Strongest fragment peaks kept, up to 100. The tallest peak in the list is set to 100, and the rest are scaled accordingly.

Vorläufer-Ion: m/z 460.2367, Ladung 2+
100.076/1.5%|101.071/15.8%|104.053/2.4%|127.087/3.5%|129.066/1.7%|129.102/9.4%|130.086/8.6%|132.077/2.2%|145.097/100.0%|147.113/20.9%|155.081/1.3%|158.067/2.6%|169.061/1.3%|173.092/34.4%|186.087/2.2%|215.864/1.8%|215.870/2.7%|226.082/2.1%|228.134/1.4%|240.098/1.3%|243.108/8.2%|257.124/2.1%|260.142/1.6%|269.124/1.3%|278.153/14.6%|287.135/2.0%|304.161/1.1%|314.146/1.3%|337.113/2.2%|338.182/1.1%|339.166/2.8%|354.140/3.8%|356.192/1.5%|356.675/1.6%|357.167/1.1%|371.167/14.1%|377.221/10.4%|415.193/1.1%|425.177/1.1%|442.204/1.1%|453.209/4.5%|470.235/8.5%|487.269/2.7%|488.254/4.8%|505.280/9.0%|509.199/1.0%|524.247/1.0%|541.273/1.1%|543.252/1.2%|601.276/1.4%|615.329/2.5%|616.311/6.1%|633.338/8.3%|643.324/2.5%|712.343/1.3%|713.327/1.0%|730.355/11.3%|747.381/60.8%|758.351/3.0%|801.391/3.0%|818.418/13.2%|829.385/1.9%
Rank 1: TANQQVMK
Certainty: 99%
Molecular formula: C37H66N12O13S
Calculated mass: 918.4593 Da
Error: -0.5 ppm
Explained intensity: 87%
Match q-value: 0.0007
Organism: Synechocystis sp.
Order taken from the database: none
Peak assignments:
  147.113 y1
  278.153 y2
  377.221 y3
  505.280 y4
  633.338 y5
  747.381 y6
  818.418 y7
  173.092 b2
  287.135 b3
  415.193 b4
  543.252 b5
  129.102 y1-18
  130.086 y1-17
  260.142 y2-18
  487.269 y4-18
  488.254 y4-17
  616.311 y5-17
  730.355 y6-17
  801.391 y7-17
  155.081 b2-18
  269.124 b3-18
  145.097 a2
  186.087 internal AN
  228.134 internal QV
  243.108 internal NQ
  257.124 internal QQ
  314.146 internal ANQ
  356.192 internal QQV
  371.167 internal NQQ
  442.204 internal ANQQ
  470.235 internal NQQV
  101.071 Q immonium
  104.053 M immonium

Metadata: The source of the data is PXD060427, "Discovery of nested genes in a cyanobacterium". Sample origin: Synechocystis sp. PCC 6803. Recorded for this sample: strain: PCC 6803 wild type; material: cells; genotype: wild type carrying rhamnose-inducible FLAG-tagged protein plasmid; medium: CD medium, high-density cultivation; time: 24 h after rhamnose induction; extract: anti-FLAG co-immunoprecipitation eluate. Protein digestion was performed with trypsin. Acquisition instrument: Q Exactive HF. The peak lists were processed by MaxQuant, which moves fragments of known charge to their 1+ m/z.